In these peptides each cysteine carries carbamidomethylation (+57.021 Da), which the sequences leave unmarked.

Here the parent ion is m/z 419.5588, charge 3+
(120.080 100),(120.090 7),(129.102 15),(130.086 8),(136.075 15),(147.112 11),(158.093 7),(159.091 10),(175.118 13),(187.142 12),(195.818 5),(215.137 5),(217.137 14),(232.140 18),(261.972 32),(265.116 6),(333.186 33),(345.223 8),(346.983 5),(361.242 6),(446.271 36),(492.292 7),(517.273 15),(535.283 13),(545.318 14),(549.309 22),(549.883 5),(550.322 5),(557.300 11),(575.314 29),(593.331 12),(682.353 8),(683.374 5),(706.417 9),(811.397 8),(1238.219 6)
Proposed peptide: KAFSTFELTGR
Estimated confidence: 0.99
Alternatives: none in contention
Formula: C57H89N15O17
Calculated monoisotopic mass: 1255.6561 Da
Mass error: -1.2 ppm
Bonds covered: 6 of 10
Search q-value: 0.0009
From protein: Eukaryotic translation initiation factor 3 subunit B (eif-3.B, Q9XWI6)
Protein positions: 290-300
Precursor neutral mass: 1255.655 Da
Order not fixed by the main ion series: K1-T5
Assigned peaks: 175.12 is y1 | 232.14 is y2 | 333.19 is y3 | 446.27 is y4 | 575.31 is y5 | 535.28 is b5 | 682.35 is b6 | 811.40 is b7 | 158.09 is y1-NH3 | 557.30 is y5-H2O | 517.27 is b5-H2O | 187.14 is internal-LT-CO | 215.14 is internal-LT | 120.08 is immonium F

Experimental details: Species of origin: Caenorhabditis elegans. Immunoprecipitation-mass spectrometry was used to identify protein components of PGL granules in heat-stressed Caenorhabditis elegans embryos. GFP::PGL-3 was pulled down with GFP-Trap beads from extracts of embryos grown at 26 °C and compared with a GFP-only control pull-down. Experimental condition: material: embryos; treatment: heat stress (26 °C); extract: GFP-Trap immunoprecipitation. The sample was digested using trypsin. Spectra were recorded on Orbitrap Exploris 480 using HCD fragmentation.